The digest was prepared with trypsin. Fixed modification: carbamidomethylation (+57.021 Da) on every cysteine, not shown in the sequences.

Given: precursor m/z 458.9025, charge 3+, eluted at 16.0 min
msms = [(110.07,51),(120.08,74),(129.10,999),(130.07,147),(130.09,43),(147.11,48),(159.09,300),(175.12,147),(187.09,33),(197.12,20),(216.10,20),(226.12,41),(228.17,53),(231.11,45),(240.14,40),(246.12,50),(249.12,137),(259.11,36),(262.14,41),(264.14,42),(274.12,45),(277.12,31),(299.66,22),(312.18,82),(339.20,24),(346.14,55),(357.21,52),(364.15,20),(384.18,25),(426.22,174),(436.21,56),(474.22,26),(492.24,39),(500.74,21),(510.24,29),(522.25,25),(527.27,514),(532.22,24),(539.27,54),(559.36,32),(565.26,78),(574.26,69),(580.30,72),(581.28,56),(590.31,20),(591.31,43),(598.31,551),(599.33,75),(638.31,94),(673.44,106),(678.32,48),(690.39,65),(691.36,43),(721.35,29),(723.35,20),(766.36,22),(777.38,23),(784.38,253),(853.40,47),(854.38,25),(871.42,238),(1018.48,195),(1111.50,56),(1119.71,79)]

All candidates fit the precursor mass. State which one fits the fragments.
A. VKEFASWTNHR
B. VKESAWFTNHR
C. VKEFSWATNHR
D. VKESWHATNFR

Option C: VKEFSWATNHR. A count of matched b and y ions gives 12 for A, 10 for B, 17 for C and 7 for D.

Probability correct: 99%
Annotated peaks: y5+ 598.31, y4+ 527.27, Imm-W 159.09, y6+ 784.38, y7+ 871.42, y8+ 1018.48, y3+ 426.22, y1+ 175.12, internal EF-CO 249.12, y10++ 638.31, y2+ 312.18, y9-H2O++ 565.26, Imm-F 120.08, y5-H2O+ 580.30, y9++ 574.26, y5-NH3+ 581.28, y7++ 436.21, internal EFS-H2O 346.14, b2+ 228.17, b3+ 357.21, Imm-H 110.07, internal SW-CO 246.12, y7-H2O+ 853.40, internal SW 274.12, b5+ 591.31, y4++ 264.14, internal EF-H2O 259.11, internal EF 277.12, y4-NH3+ 510.24, y6-NH3++ 384.18, y7-NH3+ 854.38, b3-H2O+ 339.20, b6+ 777.38, y5++ 299.66, y6-H2O+ 766.36, y8-H2O++ 500.74, internal EFS 364.15, internal TN 216.10